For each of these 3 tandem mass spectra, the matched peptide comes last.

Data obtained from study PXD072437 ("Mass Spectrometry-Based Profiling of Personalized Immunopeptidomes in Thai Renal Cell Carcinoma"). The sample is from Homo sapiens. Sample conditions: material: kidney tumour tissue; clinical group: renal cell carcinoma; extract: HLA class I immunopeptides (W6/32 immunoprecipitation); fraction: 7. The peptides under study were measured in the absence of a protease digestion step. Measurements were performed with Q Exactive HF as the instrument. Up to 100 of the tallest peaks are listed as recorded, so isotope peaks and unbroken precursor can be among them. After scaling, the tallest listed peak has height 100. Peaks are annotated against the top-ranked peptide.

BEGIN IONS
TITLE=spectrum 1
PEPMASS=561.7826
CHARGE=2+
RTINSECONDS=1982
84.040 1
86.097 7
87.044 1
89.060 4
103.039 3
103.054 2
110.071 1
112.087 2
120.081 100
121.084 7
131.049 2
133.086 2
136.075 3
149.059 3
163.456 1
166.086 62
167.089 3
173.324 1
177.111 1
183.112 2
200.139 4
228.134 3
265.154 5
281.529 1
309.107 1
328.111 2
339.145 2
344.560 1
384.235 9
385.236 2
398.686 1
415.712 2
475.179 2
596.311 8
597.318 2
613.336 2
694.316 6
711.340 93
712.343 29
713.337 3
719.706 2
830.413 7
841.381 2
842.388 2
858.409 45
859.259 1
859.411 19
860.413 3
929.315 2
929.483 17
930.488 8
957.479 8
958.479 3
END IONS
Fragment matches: 120.081 imm(F), 711.340 b6, 166.086 y1, 858.409 b7, 712.343 b6 13C, 859.411 b7 13C, 929.483 a8, 384.235 b3, 930.488 a8 13C, 957.479 b8, 596.311 b5, 121.084 imm(F) 13C, 86.097 imm(L/I), 830.413 a7, 694.316 b6-NH3, 265.154 y2, 200.139 a2, 860.413 b7 13C2, 228.134 b2, 167.089 y1 13C, 958.479 b8 13C, 597.318 b5 13C, 475.179 int. PDDF, 328.111 int. PDD, 841.381 b7-NH3, 385.236 b3 13C, 842.388 b7-NH3 13C, 112.087 imm(R-NH3)
Best match: NLRPDDFVF
Probability: 99%
Theoretical neutral mass: 1121.5506 Da | Error: +0.1 ppm | Bonds covered: 6 of 8

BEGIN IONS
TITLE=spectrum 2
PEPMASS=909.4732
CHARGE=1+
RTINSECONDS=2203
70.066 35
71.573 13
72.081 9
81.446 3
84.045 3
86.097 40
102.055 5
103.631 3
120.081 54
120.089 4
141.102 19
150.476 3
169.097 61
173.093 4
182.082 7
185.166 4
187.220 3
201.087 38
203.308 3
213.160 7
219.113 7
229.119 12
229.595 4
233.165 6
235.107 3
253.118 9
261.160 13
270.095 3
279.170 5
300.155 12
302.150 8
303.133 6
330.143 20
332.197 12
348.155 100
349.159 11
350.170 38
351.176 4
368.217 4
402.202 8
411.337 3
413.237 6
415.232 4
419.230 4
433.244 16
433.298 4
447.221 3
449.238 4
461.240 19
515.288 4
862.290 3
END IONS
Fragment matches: 348.155 b3, 169.097 int. PA, 120.081 imm(F), 86.097 imm(L/I), 350.170 y3, 201.087 b2, 70.066 imm(P), 141.102 int. PA-CO, 461.240 b4, 433.244 a4, 261.160 int. FL, 332.197 int. AFL, 349.159 b3 13C, 72.081 imm(V), 253.118 y2, 219.113 int. AF, 182.082 y1, 213.160 int. LV, 233.165 int. FL-CO, 102.055 a1, 185.166 int. LV-CO, 351.176 y3 13C, 173.093 a2, 449.238 y4, 235.107 y2-H2O, 84.045 imm(E-H2O)
Best match: EAFLVPAY
Probability: 90%
Theoretical neutral mass: 908.4644 Da | Error: +1.7 ppm | Bonds covered: 6 of 7

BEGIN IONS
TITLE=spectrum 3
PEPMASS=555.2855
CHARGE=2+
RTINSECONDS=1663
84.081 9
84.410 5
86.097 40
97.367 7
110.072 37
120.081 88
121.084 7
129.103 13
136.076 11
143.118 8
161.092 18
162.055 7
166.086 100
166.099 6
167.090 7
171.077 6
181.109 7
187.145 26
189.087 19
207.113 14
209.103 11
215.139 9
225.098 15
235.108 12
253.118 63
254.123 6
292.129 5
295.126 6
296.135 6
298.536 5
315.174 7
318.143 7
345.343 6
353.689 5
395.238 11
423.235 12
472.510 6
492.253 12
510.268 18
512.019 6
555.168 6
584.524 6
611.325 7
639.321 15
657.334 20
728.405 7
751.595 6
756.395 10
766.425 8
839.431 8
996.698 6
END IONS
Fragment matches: 166.086 y1, 120.081 imm(F), 253.118 y2, 86.097 imm(L/I), 110.072 imm(H), 187.145 a2, 657.334 b6, 189.087 int. TS, 510.268 b5, 161.092 int. TS-CO, 639.321 b6-H2O, 225.098 int. HS, 235.108 y2-H2O, 492.253 b5-H2O, 423.235 b4, 209.103 int. AH, 395.238 a4, 215.139 b2, 167.090 y1 13C, 121.084 imm(F) 13C, 181.109 int. AH-CO, 254.123 y2 13C, 296.135 int. AHS, 171.077 int. TS-H2O
Best match: TLAHSFVTSF
Probability: 99%
Theoretical neutral mass: 1108.5553 Da | Error: +1.0 ppm | Bonds covered: 6 of 9